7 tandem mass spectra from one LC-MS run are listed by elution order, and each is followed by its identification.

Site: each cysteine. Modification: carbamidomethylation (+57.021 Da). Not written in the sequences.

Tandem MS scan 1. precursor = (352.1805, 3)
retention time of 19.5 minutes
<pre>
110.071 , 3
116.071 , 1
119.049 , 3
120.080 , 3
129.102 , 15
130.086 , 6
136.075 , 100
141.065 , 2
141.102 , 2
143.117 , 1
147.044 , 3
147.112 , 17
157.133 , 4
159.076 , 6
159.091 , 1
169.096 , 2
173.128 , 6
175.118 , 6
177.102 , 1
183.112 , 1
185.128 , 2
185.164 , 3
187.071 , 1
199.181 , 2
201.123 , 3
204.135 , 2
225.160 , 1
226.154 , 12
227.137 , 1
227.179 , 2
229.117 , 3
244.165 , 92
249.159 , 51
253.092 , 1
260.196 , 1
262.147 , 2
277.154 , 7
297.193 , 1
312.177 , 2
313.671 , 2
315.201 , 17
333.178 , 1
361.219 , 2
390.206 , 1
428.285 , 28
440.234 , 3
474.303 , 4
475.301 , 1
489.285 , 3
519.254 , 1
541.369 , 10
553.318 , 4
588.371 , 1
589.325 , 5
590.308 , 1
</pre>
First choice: DADSLLQHR
Confidence: 0.90
PTMs: none; Chemical formula: C43H71N15O16; Precursor mass error: -0.6 ppm; Bond coverage: 5 of 8; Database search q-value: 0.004; Neutral mass: 1053.520 Da
Labelled peaks: imm. H = 110.071; a2 = 159.076; y1 = 175.118; b2 = 187.071; y2 = 312.177; y3 = 440.234; y4 = 553.318

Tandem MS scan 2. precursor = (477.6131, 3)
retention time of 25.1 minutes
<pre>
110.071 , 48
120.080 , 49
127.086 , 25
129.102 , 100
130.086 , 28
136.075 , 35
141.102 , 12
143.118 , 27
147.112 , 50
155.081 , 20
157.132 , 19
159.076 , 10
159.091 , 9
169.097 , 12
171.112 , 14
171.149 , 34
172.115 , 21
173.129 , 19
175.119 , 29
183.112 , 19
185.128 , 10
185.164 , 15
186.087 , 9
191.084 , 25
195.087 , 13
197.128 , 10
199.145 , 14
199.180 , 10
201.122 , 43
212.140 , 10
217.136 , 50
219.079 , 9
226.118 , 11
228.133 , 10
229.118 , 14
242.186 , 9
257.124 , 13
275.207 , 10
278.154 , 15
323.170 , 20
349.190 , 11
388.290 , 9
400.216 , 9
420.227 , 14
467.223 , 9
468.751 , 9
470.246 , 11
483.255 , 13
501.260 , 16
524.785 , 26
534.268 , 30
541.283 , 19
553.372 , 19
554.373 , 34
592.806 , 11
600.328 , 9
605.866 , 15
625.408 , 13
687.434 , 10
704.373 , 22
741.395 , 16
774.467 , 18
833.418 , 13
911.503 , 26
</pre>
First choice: VVAIHGISIAAHSR
Confidence: 0.99
PTMs: none; Chemical formula: C63H107N21O17; Precursor mass error: +1.5 ppm; Bond coverage: 7 of 13; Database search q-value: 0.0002; Neutral mass: 1429.817 Da
Labelled peaks: imm. H = 110.071; a2 = 171.149; y1 = 175.119; b2 = 199.145; a3 = 242.186; y4 = 470.246; y10^2+ = 524.785; y5 = 541.283; y7 = 741.395; y9 = 911.503

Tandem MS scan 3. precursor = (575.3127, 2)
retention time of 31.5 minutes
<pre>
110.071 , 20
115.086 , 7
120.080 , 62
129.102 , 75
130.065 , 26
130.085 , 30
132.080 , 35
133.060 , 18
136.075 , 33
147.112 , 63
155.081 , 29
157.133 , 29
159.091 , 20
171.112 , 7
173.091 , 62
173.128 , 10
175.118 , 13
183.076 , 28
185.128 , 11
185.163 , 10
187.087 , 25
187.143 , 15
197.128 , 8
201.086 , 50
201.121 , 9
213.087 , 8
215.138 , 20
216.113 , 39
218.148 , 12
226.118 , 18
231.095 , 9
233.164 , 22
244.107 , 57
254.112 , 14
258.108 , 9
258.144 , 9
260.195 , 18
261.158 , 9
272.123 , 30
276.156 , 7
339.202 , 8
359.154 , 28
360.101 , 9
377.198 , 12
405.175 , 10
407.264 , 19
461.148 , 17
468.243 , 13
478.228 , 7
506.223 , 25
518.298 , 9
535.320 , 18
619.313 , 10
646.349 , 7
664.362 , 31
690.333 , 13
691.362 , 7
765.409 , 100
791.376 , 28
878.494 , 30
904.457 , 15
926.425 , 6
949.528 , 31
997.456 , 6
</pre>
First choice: EAALTEQFIK
Confidence: 0.99
PTMs: none; Chemical formula: C52H84N12O17; Precursor mass error: +2.7 ppm; Bond coverage: 8 of 9; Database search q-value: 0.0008; Neutral mass: 1148.611 Da
Labelled peaks: imm. F = 120.080; y1-H2O = 129.102; y1-NH3 = 130.085; y1 = 147.112; internal-AL-CO = 157.133; a2 = 173.091; b2-H2O = 183.076; internal-AL = 185.128; internal-LT-CO = 187.143; internal-LT-H2O = 197.128; b2 = 201.086; internal-TE-H2O = 213.087; internal-LT = 215.138; internal-TE = 231.095; internal-FI-CO = 233.164; b3-H2O = 254.112; internal-EQ = 258.108; y2 = 260.195; internal-FI = 261.158; b3 = 272.123; internal-TEQ = 359.154; internal-EQF = 405.175; y3 = 407.264; b5-H2O = 468.243; internal-TEQF = 506.223; y4-NH3 = 518.298; y4 = 535.320; y5-H2O = 646.349; y5 = 664.362; y6 = 765.409; y7 = 878.494; y8 = 949.528

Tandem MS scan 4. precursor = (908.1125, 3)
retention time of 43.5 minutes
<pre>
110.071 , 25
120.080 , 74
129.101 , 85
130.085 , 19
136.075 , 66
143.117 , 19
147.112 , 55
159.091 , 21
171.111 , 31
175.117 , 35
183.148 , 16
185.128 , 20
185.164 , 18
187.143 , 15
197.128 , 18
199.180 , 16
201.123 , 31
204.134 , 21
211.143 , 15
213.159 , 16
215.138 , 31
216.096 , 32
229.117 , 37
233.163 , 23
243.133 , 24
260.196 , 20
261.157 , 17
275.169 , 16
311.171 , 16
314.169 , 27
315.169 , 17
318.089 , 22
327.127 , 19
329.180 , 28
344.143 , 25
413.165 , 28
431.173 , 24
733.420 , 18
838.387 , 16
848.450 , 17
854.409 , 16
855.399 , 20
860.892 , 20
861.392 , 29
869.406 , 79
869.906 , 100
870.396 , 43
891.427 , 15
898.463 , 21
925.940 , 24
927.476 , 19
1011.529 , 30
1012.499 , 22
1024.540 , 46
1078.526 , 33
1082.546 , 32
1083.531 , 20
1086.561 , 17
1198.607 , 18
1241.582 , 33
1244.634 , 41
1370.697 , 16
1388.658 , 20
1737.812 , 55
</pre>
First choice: IDDSLNTLLPDNSNQAYDMKDVIK
Confidence: 0.90
PTMs: none; Chemical formula: C116H188N30O43S; Precursor mass error: -0.4 ppm; Bond coverage: 11 of 23; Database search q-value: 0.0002; Neutral mass: 2721.316 Da
Labelled peaks: y1-H2O = 129.101; y1-NH3 = 130.085; imm. Y = 136.075; y1 = 147.112; a2 = 201.123; b2 = 229.117; y2 = 260.196; internal-LNT-H2O = 311.171; internal-DDS = 318.089; internal-PDN = 327.127; internal-LNT = 329.180; b3 = 344.143; b4-H2O = 413.165; b4 = 431.173; y6 = 733.420; y7 = 848.450; b8-H2O = 854.409; b8-NH3 = 855.399; y15-NH3^2+ = 860.892; y15-NH3^2+ iso1 = 861.392; y15^2+ = 869.406; y15^2+ iso1 = 869.906; y16^2+ = 925.940; y8 = 1011.529; y9 = 1082.546; y15 = 1737.812

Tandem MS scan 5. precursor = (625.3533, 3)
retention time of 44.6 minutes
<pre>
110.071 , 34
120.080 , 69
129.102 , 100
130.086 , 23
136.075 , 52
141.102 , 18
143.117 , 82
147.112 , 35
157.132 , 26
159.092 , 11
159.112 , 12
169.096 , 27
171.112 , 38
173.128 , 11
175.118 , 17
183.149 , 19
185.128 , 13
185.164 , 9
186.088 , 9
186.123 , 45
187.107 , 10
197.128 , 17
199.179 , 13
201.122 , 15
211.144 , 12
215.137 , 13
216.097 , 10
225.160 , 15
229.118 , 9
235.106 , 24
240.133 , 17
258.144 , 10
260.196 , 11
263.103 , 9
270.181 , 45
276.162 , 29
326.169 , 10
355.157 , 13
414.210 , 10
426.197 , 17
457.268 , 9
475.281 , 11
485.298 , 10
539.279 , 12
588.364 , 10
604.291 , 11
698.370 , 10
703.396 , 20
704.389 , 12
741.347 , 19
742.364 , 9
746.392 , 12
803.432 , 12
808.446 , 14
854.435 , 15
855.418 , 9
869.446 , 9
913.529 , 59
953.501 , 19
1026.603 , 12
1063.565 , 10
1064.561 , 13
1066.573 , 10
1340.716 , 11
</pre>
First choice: IGVLPAADAIVIHAAADEK
Confidence: 0.99
PTMs: none; Chemical formula: C84H140N22O26; Precursor mass error: +3.8 ppm; Bond coverage: 9 of 18; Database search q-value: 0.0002; Neutral mass: 1873.038 Da
Labelled peaks: imm. H = 110.071; y1-H2O = 129.102; y1-NH3 = 130.086; a2 = 143.117; y1 = 147.112; b2 = 171.112; internal-PAA = 240.133; y2-H2O = 258.144; b3 = 270.181; internal-PAAD = 355.157; internal-PAADA = 426.197; internal-PAADAI = 539.279; y6 = 604.291; y7 = 741.347; y15^2+ = 746.392; b9 = 808.446; y8 = 854.435; y9 = 953.501; y10 = 1066.573
Probable co-eluting peptide: GIIYHVDATQSVGKLPIDLSQLK/4 at m/z 624.60, with y2 = 260.196; y5 = 588.364; y6 = 703.396; b8 = 869.446; y8 = 913.529

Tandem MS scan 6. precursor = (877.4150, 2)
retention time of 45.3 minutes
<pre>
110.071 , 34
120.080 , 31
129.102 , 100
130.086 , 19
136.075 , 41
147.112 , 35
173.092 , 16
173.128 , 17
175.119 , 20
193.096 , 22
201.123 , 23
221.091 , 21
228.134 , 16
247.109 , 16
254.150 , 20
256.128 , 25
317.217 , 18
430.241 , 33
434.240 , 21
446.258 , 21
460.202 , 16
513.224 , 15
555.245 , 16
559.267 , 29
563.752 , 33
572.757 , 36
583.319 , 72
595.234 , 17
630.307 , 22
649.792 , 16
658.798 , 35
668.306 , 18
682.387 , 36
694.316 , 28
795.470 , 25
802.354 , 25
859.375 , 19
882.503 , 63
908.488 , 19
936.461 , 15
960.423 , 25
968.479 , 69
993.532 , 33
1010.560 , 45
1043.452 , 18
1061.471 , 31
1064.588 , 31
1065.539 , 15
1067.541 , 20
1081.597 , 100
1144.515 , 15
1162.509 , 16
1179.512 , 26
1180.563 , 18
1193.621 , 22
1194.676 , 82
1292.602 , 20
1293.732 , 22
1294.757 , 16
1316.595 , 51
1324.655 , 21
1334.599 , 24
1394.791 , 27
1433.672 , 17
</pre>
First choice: GYAGLLNEEIVDMDSK
Confidence: 0.90
PTMs: none; Chemical formula: C75H120N18O28S; Precursor mass error: -4.9 ppm; Bond coverage: 6 of 15; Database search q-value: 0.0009; Neutral mass: 1752.815 Da
Labelled peaks: y1-H2O = 129.102; y1-NH3 = 130.086; imm. Y = 136.075; y1 = 147.112; a2 = 193.096; b2 = 221.091; y8-NH3^2+ = 460.202; y5 = 595.234; y6 = 694.316; y10 = 1179.512; y11 = 1292.602

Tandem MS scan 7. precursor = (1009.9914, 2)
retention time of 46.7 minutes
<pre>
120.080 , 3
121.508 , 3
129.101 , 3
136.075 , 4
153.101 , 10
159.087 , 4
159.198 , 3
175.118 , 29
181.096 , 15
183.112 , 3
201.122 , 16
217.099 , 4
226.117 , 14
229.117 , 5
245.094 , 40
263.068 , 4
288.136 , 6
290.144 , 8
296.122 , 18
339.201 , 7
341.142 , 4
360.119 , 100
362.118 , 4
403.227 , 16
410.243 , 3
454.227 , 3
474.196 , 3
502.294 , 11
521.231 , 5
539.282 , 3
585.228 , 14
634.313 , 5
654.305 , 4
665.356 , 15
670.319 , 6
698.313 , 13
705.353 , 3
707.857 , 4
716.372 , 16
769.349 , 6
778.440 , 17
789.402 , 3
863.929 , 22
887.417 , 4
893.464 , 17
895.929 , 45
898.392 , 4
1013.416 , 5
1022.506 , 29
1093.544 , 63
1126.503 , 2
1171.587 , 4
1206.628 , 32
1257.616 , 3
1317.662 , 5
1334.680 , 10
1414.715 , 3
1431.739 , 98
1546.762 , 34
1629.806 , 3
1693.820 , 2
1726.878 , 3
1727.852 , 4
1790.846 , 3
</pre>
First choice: EVPM(+15.99)DPQLAEDIYVLDR
Confidence: 0.99
PTMs: oxidation on M4; Chemical formula: C88H139N21O31S; Precursor mass error: +0.8 ppm; Bond coverage: 14 of 16; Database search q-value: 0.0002; Neutral mass: 2017.968 Da
Labelled peaks: imm. Y = 136.075; y1 = 175.118; a2 = 201.122; internal-PM(+15.99)-CO = 217.099; internal-PQ = 226.117; b2 = 229.117; internal-PM(+15.99) = 245.094; internal-M(+15.99)D = 263.068; y2 = 290.144; internal-PQL = 339.201; internal-DPQ = 341.142; internal-PM(+15.99)D = 360.119; y3 = 403.227; internal-DPQL = 454.227; y4 = 502.294; internal-PQLAE = 539.282; internal-PM(+15.99)DPQ = 585.228; internal-PQLAED = 654.305; y5 = 665.356; internal-PM(+15.99)DPQL = 698.313; y12-NH3^2+ = 707.857; y12^2+ = 716.372; y6 = 778.440; y15-CH4SO^2+ = 863.929; y15-NH3^2+ = 887.417; y7 = 893.464; y15^2+ = 895.929; y8 = 1022.506; y9 = 1093.544; b10 = 1126.503; y10 = 1206.628; y11-NH3 = 1317.662; y11 = 1334.680; y12-NH3 = 1414.715; y12 = 1431.739; y13 = 1546.762; y14-CH4SO = 1629.806; y15 = 1790.846

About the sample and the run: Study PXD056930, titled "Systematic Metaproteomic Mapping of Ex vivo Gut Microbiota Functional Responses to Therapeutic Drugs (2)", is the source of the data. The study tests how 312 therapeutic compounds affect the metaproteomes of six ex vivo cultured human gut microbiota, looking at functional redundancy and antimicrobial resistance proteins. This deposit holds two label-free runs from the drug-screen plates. The sample: organism: human gut metagenome; material: feces (ex vivo cultured gut microbiota). Protease used: trypsin. Peptides were fragmented with HCD and the spectra were recorded on Orbitrap Exploris 480.